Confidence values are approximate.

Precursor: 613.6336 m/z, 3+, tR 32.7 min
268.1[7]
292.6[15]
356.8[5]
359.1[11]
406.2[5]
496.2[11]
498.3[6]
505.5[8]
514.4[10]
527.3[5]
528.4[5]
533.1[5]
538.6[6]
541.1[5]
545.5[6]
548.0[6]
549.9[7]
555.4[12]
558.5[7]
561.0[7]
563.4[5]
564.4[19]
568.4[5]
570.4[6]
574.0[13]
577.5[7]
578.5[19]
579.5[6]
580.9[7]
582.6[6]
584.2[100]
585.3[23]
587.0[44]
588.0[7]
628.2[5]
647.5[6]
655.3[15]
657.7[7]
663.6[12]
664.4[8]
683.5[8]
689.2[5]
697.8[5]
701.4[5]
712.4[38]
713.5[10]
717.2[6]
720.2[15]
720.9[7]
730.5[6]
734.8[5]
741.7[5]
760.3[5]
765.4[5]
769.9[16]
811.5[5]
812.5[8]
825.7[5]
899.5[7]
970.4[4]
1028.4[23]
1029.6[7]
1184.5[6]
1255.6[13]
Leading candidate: [Formyl]-EKPLSGGDSEVGAPQPSR
Confidence: 0.65
Close rivals: EKPLSGGDS[Formyl]EVGAPQPSR, probability 0.05; EK[Formyl]PLSGGDSEVGAPQPSR, probability 0.05; EKPLS[Formyl]GGDSEVGAPQPSR, probability 0.05
The site of the modification is ambiguous.
Observed mass: 1837.879 Da
Assignments for the leading candidate: 268.1 = b2-H2O+, 292.6 = y5++ or b5++, 359.1 = y3+, 496.2 = b4+, 514.4 = y10++, 564.4 = b11++, 584.2 = y5+, 585.3 = y5+ iso1, 655.3 = y6+, 663.6 = y14-H2O++, 712.4 = y7+, 713.5 = y7+ iso1, 720.2 = y15-H2O++ or y15-NH3++, 811.5 = y8+, 812.5 = b8+, 899.5 = b9+, 1028.4 = b10+, 1029.6 = b10+ iso1, 1184.5 = b12+, 1255.6 = b13+

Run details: The study covers Mus musculus and Rattus norvegicus. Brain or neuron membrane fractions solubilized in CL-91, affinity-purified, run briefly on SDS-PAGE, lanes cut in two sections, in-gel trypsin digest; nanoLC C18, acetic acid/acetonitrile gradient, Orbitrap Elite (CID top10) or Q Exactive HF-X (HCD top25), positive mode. Recorded for this sample: material: brain membrane fraction; genotype: NRX3 knockout; treatment: affinity purification with anti-NRX3; method: Orbitrap Elite, CID top10. Proteins were cut into peptides with trypsin. Method used for fragmentation: CID. Fragment m/z values are accurate only to about 0.5.